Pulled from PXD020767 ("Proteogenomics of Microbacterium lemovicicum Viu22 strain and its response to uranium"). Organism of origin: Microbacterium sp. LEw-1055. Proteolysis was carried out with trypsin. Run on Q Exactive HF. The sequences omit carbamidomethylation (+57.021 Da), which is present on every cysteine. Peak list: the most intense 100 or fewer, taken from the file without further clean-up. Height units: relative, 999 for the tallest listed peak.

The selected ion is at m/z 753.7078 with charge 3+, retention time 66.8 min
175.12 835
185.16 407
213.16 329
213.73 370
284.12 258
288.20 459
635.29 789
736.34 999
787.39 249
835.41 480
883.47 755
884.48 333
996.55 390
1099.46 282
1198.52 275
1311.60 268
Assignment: SEAEDRQPGEVLIVTGMSGAGR
Match confidence: 90%
Mods: none
Theoretical neutral mass: 2258.0961 Da
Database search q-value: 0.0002
Observed mass: 2258.102 Da
Ion assignments:
- 175.12: y1
- 635.29: y7
- 736.34: y8
- 835.41: y9
- 1099.46: b10
- 1198.52: b11
- 1311.60: b12
- 185.16: VL-CO internal
- 213.16: VL internal
- 284.12: PGE internal